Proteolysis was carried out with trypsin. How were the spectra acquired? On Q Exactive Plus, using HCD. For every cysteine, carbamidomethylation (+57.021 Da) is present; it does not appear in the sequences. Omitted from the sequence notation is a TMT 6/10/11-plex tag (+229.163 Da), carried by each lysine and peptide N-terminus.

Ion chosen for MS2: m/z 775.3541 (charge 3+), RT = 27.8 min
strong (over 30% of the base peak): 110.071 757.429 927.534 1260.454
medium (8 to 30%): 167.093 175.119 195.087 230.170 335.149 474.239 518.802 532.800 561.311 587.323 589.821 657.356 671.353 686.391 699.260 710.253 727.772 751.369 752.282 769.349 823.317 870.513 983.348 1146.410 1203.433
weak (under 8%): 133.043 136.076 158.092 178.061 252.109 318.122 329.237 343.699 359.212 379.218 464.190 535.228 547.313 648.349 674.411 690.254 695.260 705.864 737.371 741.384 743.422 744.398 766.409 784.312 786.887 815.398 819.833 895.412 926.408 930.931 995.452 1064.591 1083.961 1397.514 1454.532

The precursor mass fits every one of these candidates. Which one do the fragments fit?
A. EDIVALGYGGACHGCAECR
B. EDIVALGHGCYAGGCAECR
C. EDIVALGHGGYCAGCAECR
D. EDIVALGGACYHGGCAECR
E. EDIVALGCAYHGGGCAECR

Best fit: C

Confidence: almost certain, 99%
Fragment annotation: imm(H) = 110.07 | b7 = 927.53 | y11 = 1260.45 | b5 = 757.43 | b4 = 686.39 | y2 = 335.15 | b9++ = 561.31 | b10++ = 589.82 | y12++ = 699.26 | b2 = 474.24 | b6 = 870.51 | y8 = 983.35 | b8++ = 532.80 | precursor-H2O+++ = 769.35 | y6 = 752.28 | y10 = 1203.43 | internal-GH-CO = 167.09 | b3 = 587.32 | y7 = 823.32 | internal-GH = 195.09 | y1 = 175.12 | b11++ = 671.35 | cleaved tag = 230.17 | y9 = 1146.41 | b12++ = 751.37 | y13++ = 727.77 | internal-GHG = 252.11 | y2-NH3 = 318.12 | y4 = 535.23 | y13 = 1454.53 | b17++ = 995.45 | b1 = 359.21 | b13++ = 786.89 | y5 = 695.26 | imm(C(cam)) = 133.04 | y14++ = 784.31 | imm(Y) = 136.08 | b14++ = 815.40 | y3 = 464.19 | y1-NH3 = 158.09 | y15++ = 819.83 | b16++ = 930.93 | b8 = 1064.59 | y12 = 1397.51 | y12-H2O++ = 690.25 | b15++ = 895.41